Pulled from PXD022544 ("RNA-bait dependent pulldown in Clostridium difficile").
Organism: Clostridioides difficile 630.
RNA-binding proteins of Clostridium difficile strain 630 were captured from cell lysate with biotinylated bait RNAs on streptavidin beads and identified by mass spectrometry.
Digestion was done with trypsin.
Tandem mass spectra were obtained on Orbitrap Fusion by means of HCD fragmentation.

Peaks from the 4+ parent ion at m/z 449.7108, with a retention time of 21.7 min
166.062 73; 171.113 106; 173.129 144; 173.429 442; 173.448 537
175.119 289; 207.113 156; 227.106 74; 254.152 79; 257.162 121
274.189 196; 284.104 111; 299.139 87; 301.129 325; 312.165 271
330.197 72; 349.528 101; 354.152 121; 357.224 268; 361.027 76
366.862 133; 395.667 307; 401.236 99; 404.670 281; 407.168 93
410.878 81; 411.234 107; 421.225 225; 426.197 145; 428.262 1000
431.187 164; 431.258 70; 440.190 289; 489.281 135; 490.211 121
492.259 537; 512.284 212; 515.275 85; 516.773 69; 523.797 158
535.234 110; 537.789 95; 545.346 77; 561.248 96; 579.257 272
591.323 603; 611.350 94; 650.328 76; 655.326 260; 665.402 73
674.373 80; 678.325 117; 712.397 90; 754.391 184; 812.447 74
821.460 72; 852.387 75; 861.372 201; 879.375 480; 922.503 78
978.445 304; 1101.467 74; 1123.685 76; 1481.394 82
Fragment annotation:
mz,ion
175.119,y1
274.189,y2
421.225,y3
492.259,y4
655.326,y5
301.129,b2
535.234,b4
354.152,b6^2
404.670,b7^2
879.375,b8
440.190,b8^2
978.445,b9
257.162,y2-NH3
357.224,y3-CH4SO
428.262,y4-CH4SO
591.323,y5-CH4SO
754.391,y6-CH4SO
395.667,b7-H2O^2
861.372,b8-H2O
431.187,b8-H2O^2
407.168,int. PHGD
579.257,int. PHGDTA
Candidates, best first: {"YHPHGDTAVYYAM[+15.9949]VR": "99%"}
Formula: C81H114N22O23S
Theoretical neutral mass: 1794.8148 Da
Cleavages seen: 11 of 14
From protein: DNA gyrase subunit A (gyrA, Q18C90)
Protein positions: 76-90
Organism: Clostridioides difficile
Neutral mass: 1794.814 Da
Stretches of unproven order: Y1-H2, P3-H4, G5-D6